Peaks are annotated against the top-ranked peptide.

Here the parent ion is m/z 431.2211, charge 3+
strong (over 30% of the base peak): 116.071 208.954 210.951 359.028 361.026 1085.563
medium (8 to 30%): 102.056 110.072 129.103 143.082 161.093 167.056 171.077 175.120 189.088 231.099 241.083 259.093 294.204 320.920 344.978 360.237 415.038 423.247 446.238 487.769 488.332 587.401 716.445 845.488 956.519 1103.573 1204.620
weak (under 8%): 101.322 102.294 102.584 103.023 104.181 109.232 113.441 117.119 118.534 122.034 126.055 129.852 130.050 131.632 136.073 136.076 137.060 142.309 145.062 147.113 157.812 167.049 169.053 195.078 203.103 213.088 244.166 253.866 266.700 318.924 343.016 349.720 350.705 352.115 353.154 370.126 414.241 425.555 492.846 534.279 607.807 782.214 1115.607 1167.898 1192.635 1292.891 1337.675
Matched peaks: 175.120 = y1 +R; 360.237 = y3 +GK; 488.332 = y4 +K; 587.401 = y5 +V; 294.204 = y5(2+); 716.445 = y6 +E; 845.488 = y7 +E; 423.247 = y7(2+); 487.769 = y8(2+) +E; 1103.573 = y9 +E; 1204.620 = y10 +T; 189.088 = b2 +ST; 349.720 = y6-H2O(2+); 414.241 = y7-H2O(2+); 956.519 = y8-H2O; 1085.563 = y9-H2O; 171.077 = b2-H2O; 161.093 = a2; 102.056 = immonium E
Assignment: STEEEEVKGKR (prob. 99%)
Mods: none | Elemental formula: C52H90N16O22 | Precursor mass error: -0.1 ppm | Protein: MKIAA0218 protein (Tatdn2, Q571H2) | Protein positions: 488-498 | Taxon: Mus musculus

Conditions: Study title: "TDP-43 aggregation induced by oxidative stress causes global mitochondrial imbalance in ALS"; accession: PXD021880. Sample species: Mus musculus. Protease used: trypsin. Data acquired on Q Exactive HF. These are deconvoluted peaks, so an ion of higher charge, the precursor included, can appear at its 1+ m/z.